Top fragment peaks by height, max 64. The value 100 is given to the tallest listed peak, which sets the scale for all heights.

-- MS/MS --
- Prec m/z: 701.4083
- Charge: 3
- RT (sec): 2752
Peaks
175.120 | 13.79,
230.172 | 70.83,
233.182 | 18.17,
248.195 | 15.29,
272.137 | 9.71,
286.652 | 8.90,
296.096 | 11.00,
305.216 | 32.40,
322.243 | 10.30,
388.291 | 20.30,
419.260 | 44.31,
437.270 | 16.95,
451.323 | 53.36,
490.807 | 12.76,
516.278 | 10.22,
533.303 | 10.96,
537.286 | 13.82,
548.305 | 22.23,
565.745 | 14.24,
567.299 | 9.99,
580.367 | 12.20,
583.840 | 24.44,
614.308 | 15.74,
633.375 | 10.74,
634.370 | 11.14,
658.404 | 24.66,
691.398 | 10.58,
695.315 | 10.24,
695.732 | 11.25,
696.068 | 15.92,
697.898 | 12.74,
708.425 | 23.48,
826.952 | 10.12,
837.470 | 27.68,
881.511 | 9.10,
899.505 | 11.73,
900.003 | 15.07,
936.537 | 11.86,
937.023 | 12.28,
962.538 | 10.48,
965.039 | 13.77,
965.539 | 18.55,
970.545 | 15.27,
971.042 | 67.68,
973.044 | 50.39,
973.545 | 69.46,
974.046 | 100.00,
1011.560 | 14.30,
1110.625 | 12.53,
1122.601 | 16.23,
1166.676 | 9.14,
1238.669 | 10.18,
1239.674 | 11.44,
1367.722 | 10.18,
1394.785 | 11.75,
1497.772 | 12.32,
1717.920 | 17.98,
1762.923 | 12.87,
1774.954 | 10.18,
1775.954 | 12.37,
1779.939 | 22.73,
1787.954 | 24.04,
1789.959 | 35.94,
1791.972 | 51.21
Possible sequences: {"[+304.2071]-NEK[+304.2071]GEVEQEK[+304.2071]": 0.99}
Modified residues: a TMTpro tag on the N-terminus, a TMTpro tag on K3 and a TMTpro tag on K10 | Calculated mass: 2101.1837 Da | Precursor error: +9.2 ppm | Source protein: Plasma membrane calcium-transporting ATPase 4 (Atp2b4, Q6Q477) | Residues: 734-743 | Organism: Mus musculus | Residues the ladder does not order: G4-E5
Fragment annotation: 305.216: whole tag, 419.260: b1, 451.323: y1, 490.807: b3^2, 548.305: b2, 580.367: y2, 583.840: b5^2, 633.375: b6^2, 691.398: y3-17, 695.732: parent-17^3, 696.068: parent-17^3 M+1, 697.898: b7^2, 708.425: y3, 837.470: y4, 936.537: y5, 1122.601: y7, 1166.676: b5, 1394.785: b7

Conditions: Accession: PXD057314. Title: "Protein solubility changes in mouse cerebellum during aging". Sample organism: Mus musculus. Conditions of this sample: run type: fraction series; material: cerebellum; fraction: 54. The enzyme used for digestion was trypsin. Tandem mass spectra were obtained on Orbitrap Exploris 480 by means of HCD fragmentation.